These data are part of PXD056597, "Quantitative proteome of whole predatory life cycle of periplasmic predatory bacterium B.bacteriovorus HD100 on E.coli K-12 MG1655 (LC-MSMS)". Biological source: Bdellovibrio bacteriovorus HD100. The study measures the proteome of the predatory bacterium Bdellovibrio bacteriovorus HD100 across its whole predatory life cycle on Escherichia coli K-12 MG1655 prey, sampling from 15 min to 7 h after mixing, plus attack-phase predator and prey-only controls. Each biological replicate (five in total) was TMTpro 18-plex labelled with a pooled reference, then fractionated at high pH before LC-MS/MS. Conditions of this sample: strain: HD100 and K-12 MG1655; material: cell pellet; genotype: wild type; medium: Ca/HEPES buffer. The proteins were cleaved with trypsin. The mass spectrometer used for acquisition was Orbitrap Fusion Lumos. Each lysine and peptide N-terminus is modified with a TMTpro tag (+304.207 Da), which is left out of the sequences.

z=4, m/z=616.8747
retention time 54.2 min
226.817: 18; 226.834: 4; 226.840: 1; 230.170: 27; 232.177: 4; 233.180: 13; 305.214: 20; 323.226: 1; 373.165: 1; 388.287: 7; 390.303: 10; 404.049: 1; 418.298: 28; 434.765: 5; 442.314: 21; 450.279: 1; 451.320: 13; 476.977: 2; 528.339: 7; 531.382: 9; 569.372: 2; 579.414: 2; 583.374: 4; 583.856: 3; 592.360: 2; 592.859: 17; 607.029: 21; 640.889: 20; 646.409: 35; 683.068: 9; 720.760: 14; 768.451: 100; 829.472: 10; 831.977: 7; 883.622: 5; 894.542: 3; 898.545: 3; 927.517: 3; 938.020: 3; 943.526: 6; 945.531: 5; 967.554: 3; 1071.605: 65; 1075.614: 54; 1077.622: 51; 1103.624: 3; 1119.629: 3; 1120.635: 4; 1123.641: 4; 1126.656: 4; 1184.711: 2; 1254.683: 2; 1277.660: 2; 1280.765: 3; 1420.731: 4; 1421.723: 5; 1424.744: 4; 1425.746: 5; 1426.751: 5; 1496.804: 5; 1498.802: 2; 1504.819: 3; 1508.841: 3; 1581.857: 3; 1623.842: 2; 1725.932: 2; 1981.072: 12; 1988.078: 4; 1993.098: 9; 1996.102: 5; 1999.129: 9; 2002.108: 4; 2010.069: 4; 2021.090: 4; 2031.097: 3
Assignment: ILDSKDEGDKK - confident, 99%
PTMs: only the fixed ones
Calculated mass: 2463.4691 Da
Error: +0.2 ppm
Share of listed intensity explained: 31%
Backbone bonds with an ion: 8 of 10
Protein: Histidine--tRNA ligase (hisS, P60913)
Species: Bdellovibrio bacteriovorus
Observed mass: 2463.470 Da
What each peak is: 305.21 [cleaved tag] | 390.30 [a1] | 418.30 [b1] | 442.31 [y2++] | 451.32 [y1] | 528.34 [y4++] | 531.38 [b2] | 583.37 [b5++] | 583.86 [y5-H2O++] | 592.86 [y5++] | 607.03 [y8+++] | 640.89 [b6++] | 646.41 [b3] | 683.07 [y10+++] | 883.62 [y2] | 967.55 [y9++] | 1184.71 [y5] | 1280.77 [b6] | 1581.86 [b9]